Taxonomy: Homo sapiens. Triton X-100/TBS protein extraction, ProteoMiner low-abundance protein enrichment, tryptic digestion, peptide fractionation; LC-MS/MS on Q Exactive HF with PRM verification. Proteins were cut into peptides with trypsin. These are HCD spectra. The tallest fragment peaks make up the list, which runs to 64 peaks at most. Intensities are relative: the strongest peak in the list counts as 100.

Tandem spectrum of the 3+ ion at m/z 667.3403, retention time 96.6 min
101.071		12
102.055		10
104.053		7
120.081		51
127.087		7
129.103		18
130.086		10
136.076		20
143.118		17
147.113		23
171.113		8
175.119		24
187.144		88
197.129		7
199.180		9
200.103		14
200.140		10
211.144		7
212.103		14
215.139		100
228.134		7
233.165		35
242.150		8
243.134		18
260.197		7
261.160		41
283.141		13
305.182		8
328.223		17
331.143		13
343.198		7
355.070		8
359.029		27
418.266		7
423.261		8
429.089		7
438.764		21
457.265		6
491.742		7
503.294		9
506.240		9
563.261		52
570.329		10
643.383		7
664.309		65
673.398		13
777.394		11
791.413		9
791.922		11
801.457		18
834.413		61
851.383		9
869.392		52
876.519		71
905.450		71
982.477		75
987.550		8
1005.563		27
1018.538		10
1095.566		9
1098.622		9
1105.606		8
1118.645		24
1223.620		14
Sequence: (carb)-GVMISHSNIIAGITGMAER
Estimated confidence: 99%
Modifications: carbamylation on the N-terminus; Molecular formula: C83H142N26O27S2; Precursor error: +0.6 ppm; Bonds covered: 11 of 18; Protein's organism: Homo sapiens; Neutral mass: 1998.999 Da; Order not shown by the fragments: G1-V2, I4-N8, M16-E18
Peak annotations:
* 102.055 = immonium E
* 104.053 = immonium M
* 175.119 = y1
* 200.103 = b2
* 242.150 = internal IAG
* 331.143 = b3
* 343.198 = internal AGIT
* 491.742 = b9^2
* 506.240 = y4
* 563.261 = y5
* 664.309 = y6
* 777.394 = y7
* 834.413 = y8
* 851.383 = b8-H2O
* 869.392 = b8
* 905.450 = y9
* 982.477 = b9
* 1018.538 = y10
* 1095.566 = b10
* 1223.620 = b12